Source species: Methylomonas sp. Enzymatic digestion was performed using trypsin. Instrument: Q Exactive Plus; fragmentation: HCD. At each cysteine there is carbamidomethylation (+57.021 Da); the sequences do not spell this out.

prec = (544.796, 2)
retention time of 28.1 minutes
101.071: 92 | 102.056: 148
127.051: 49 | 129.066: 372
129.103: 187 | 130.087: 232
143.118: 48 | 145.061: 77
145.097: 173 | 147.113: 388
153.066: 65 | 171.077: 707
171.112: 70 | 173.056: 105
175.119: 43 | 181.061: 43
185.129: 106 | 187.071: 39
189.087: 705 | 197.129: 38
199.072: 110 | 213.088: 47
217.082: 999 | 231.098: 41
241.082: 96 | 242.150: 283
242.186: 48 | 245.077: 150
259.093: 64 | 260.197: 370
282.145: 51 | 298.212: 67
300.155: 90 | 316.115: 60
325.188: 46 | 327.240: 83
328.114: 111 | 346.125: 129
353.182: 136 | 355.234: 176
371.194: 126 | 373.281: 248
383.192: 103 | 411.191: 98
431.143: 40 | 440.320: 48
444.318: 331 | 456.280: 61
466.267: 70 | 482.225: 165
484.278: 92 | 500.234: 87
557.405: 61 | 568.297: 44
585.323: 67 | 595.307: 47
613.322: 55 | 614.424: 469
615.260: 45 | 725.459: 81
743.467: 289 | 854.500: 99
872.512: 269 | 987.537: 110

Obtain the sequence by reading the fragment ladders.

For precursor m/z 544.796 and charge 2+: neutral mass 1087.577 Da.

y ions read from the C-terminal end; the starting point is water plus a proton (19.018):
y1 147.113: +128.095 = K
y2 260.197: +113.084 = L/I
y3 373.281: +113.084 = L/I
y4 444.318: +71.037 = A
y5 557.405: +113.087 = L/I
y6 614.424: +57.019 = G
y7 743.467: +129.043 = E
y8 872.512: +129.045 = E
y9 987.537: +115.025 = D
From the last y ion to the intact peptide (MH+): 101.05 = T

b ions in order from the N-terminus, measured from a proton (1.007):
b2 217.082: +216.075 = perhaps D + T, or E + S (order unknown)
b3 346.125: +129.043 = E

Match = TDEEGLALLK, mass (calc.) = 1087.576 Da. The masses do not tell L from I, so that choice is not read from the ladders.

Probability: 99%
Marked peaks: 102.06 immonium E, 129.10 y1-18, 130.09 y1-17, 143.12 GL-28 internal, 147.11 y1, 171.11 GL internal, 185.13 LA internal, 187.07 EG internal, 189.09 a2, 199.07 b2-18, 217.08 b2, 231.10 EE-28 internal, 241.08 EE-18 internal, 242.15 GLA internal, 242.19 y2-18, 245.08 DE internal, 259.09 EE internal, 260.20 y2, 282.15 EGL-18 internal, 298.21 LAL internal, 300.16 EGL internal, 316.12 EEG internal, 328.11 b3-18, 346.13 b3, 355.23 GLAL internal, 371.19 EGLA internal, 373.28 y3, 431.14 DEEG internal, 444.32 y4, 557.41 y5, 614.42 y6, 725.46 y7-18, 743.47 y7, 854.50 y8-18, 872.51 y8, 987.54 y9